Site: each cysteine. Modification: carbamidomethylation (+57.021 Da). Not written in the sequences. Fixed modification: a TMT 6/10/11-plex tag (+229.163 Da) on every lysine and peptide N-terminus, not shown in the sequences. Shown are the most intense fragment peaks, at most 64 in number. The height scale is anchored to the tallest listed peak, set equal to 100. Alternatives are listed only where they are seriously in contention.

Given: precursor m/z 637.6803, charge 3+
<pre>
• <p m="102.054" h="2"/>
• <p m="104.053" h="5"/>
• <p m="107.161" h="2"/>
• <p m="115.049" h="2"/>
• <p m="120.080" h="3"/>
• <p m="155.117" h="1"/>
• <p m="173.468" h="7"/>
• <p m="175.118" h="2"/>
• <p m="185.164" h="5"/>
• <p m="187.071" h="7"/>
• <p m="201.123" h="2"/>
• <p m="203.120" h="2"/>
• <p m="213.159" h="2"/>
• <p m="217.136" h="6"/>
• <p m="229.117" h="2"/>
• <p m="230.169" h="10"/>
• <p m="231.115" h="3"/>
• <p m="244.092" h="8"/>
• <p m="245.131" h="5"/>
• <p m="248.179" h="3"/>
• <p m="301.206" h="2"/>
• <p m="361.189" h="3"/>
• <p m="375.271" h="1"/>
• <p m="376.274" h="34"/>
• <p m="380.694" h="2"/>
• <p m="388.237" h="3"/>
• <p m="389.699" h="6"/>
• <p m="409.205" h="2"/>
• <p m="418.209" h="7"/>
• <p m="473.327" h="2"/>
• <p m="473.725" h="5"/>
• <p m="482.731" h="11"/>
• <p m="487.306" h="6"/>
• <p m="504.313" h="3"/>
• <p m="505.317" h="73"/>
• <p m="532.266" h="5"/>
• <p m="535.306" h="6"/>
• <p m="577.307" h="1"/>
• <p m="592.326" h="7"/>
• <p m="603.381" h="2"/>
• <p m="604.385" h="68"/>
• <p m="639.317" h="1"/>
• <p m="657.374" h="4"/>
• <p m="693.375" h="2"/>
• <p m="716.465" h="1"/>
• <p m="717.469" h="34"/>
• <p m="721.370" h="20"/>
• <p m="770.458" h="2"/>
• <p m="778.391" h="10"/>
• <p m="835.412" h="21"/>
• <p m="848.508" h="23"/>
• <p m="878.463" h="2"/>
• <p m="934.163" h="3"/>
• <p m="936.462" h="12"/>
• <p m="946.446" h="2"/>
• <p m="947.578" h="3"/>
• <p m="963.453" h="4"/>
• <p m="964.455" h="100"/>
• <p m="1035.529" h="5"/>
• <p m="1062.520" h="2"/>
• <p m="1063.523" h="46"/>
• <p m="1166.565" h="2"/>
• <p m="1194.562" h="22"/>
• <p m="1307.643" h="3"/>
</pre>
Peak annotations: 102.05 imm E; 104.05 imm M; 115.05 int. GG; 120.08 imm F; 185.16 int. LV-CO; 187.07 int. GE; 201.12 int. EV-CO; 203.12 int. VM-CO; 213.16 int. LV; 217.14 int. ML-CO; 229.12 int. EV; 230.17 cleaved tag; 231.12 int. VM; 244.09 int. GEG; 245.13 int. ML; 301.21 b1; 376.27 y1; 388.24 b2; 487.31 y2-H2O; 505.32 y2; 535.31 b3; 592.33 b4; 604.39 y3; 693.38 a5; 717.47 y4; 721.37 b5; 778.39 b6; 835.41 b7; 848.51 y5; 936.46 a8; 946.45 b8-H2O; 947.58 y6; 964.46 b8; 1035.53 a9; 1063.52 b9; 1166.57 a10; 1194.56 b10; 1307.64 b11
Candidates, best first: {"ASFGEGGEVMLVEK": "99%"}
Modified residues: only the fixed ones | Formula: C79[13C]8H141N17[15N]2O26S | Calculated mass: 1910.0225 Da | Intensity explained: 87% | Bonds covered: 13 of 13 | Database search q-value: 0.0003

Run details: The sample is from Thermochaetoides thermophila. Sample details: strain: CGMCC 3.17990; material: mycelium; medium: CCM medium; time: 3 days growth; temperature: 30, 50 and 55 °C mixed in one TMT set; fraction: 13. The sample was digested using trypsin. The measurements used Q Exactive Plus as the mass spectrometer and HCD for fragmentation.